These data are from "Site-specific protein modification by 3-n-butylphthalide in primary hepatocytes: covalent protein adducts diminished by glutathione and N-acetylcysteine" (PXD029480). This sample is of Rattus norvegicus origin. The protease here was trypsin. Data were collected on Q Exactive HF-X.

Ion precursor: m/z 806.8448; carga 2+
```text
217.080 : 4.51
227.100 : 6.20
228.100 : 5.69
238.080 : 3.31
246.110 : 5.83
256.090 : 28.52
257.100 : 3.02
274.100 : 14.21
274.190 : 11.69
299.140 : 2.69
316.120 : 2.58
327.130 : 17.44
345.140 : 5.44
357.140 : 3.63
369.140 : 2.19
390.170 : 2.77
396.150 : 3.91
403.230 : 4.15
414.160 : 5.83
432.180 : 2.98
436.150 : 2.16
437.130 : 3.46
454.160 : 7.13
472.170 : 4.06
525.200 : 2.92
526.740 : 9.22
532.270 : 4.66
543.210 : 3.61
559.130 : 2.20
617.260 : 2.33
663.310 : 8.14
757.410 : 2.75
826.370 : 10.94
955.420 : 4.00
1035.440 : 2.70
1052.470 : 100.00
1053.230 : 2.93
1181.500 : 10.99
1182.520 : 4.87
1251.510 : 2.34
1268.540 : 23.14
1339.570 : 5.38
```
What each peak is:
ion	m/z
y8	1052.470
b3-H2O	256.090
y10	1268.540
b4-H2O	327.130
b3	274.100
y2	274.190
y9	1181.500
y6	826.370
y8++	526.740
y5	663.310
internal EP	227.100
b5-H2O	414.160
a3	246.110
b4	345.140
y11	1339.570
y4	532.270
internal SE	217.080
y3	403.230
y7	955.420
b6-H2O	543.210
b5	432.180
y8-NH3	1035.440
y10-NH3	1251.510
Top hit: DASASEPEYMEEVR
ID confidence: 99%
Lower-ranked matches: -
Monoisotopic mass: 1611.6723 Da; Matched intensity: 82%; Backbone bonds with an ion: 10 of 13; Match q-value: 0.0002; Source protein: Mitofusin-2 (Mfn2, Q8R500); Organism: Rattus norvegicus; Stretches of unproven order: D1-S3, V13-R14